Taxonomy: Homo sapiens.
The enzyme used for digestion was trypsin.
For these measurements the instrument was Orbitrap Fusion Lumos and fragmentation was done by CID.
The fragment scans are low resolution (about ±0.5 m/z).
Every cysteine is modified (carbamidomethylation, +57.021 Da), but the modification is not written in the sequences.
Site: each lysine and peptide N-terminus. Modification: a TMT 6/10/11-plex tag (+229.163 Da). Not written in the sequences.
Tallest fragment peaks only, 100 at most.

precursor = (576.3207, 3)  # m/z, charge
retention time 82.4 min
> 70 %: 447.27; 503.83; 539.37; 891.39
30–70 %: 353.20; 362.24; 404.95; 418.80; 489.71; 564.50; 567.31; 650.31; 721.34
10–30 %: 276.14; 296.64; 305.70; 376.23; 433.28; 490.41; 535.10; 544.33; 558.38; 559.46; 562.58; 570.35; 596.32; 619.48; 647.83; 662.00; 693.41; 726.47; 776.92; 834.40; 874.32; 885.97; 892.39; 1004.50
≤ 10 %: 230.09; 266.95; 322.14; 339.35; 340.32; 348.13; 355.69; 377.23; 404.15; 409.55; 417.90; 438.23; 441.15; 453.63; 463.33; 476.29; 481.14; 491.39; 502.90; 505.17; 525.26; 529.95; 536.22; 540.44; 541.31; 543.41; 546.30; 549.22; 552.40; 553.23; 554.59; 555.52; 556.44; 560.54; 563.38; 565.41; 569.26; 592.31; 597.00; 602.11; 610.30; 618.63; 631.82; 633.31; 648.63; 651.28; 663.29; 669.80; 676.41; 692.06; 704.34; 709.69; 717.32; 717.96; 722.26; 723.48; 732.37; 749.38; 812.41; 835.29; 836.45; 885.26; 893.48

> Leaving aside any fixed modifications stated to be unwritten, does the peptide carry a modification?
No, none.

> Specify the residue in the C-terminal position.
Residue: arginine (R).

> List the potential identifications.
AHATLLGLANMETR (confidence 0.99)

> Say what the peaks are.
y2 (276.14); y4 (536.22); y5 (650.31); y6 (721.34); y7 (834.40); y8 (891.39); y9 (1004.50); y9^2+ (502.90); b2 (438.23); b4 (610.30); b4^2+ (305.70); b5 (723.48); b5^2+ (362.24); b6 (836.45); b6^2+ (418.80); b7^2+ (447.27); b8^2+ (503.83); b9^2+ (539.37); b10^2+ (596.32); b11^2+ (662.00); b12^2+ (726.47); b13^2+ (776.92); y6-17 (704.34); b4-18 (592.31); precursor-18^3+ (570.35); y5 isotope (651.28); y6 isotope (722.26); y7 isotope (835.29); y8 isotope (892.39)

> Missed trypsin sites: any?
No missed sites.

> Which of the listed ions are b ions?
b2, b4, b5, b6, b7, b8, b9, b10, b11, b12 and b13.